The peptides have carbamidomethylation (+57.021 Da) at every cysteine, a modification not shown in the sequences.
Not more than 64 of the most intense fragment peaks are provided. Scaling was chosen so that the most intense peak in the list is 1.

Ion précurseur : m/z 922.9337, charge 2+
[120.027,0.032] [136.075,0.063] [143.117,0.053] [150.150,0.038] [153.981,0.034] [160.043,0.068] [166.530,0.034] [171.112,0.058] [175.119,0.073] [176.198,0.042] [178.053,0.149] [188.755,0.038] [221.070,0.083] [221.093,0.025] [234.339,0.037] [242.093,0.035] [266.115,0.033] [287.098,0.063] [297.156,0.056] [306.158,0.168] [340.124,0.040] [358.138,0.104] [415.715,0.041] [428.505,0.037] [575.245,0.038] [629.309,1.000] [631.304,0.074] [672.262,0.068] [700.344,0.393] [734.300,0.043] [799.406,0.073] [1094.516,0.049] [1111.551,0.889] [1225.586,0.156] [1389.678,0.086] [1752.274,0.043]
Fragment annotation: 629.309 y5+, 1111.551 y10+, 700.344 y6+, 306.158 y2+, 1225.586 y11+, 358.138 internal PEM, 175.119 y1+, 799.406 y7+, 287.098 internal GND, 136.075 imm(Y), 171.112 b2+, 143.117 a2+, 1094.516 y10-NH3+, 734.300 b7+
Top candidate: VAGNDYNPNTVAPPEMR
Assignment confidence: confident
PTMs: none; Formula: C78H121N23O27S; Precursor mass error: +0.3 ppm; Share of listed intensity explained: 74%; Backbone bonds with an ion: 8 of 16; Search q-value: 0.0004; Observed mass: 1843.853 Da; Residues whose order the peaks leave open: V1-A2, G3-Y6, P8-T10, P13-E15

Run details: Enzyme: trypsin. Run on Orbitrap Fusion. These are deconvoluted peaks, so an ion of higher charge, the precursor included, can appear at its 1+ m/z.